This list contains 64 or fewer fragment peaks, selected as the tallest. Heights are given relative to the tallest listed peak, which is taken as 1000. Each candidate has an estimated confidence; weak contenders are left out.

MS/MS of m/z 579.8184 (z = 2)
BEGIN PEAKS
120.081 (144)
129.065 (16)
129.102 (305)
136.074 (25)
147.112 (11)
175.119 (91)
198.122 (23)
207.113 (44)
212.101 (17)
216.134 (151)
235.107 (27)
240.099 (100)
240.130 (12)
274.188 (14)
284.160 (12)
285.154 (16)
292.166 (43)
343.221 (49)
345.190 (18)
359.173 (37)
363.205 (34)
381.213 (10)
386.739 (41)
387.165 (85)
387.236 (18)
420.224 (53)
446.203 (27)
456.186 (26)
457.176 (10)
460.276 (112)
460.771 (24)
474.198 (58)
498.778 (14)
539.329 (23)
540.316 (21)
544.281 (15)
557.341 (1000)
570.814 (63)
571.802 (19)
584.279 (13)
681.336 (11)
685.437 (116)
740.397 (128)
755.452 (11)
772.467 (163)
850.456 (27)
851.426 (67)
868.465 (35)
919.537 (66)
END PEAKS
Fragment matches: y1 +R 175.119 | y2 +V 274.188 | y5 +PSV 557.341 | y6 +K 685.437 | y6 2+ 343.221 | y7 +S 772.467 | y7 2+ 386.739 | y8 +F 919.537 | y8 2+ 460.276 | b2 +[Gln->pyro-Glu]-QQ 240.099 | b3 +F 387.165 | b4 +S 474.198 | y5-H2O 539.329 | y5-NH3 540.316 | b4-H2O 456.186 | b4-NH3 457.176 | b5-H2O 584.279 | b6-H2O 681.336 | a2 212.101 | a3 359.173 | a4 446.203 | precursor-H2O 2+ 570.814 | int(SK-H2O) 198.122 | int(FS-CO) 207.113 | int(SK) 216.134 | int(FS) 235.107 | int(PSV) 284.160 | int(FSK-H2O) 345.190 | int(FSK) 363.205 | immonium F 120.081
ID: [Gln->pyro-Glu]-QQFSKPSVVR (99%)
Monoisotopic mass: 1157.6193 Da; Precursor error: +2.5 ppm; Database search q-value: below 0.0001; From protein: Small ribosomal subunit protein bS21 (rpsU, F0RA40); Location: 36-45; Measured neutral mass: 1157.622 Da

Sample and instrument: Species in the dataset: Cellulophaga lytica and Pseudosulfitobacter pseudonitzschiae. The sample: material: cells from agar colonies; medium: RMAR agar (1.2% agar). The peptides come from proteins digested with trypsin. Tandem mass spectra were obtained on Orbitrap Exploris 480 by means of HCD fragmentation.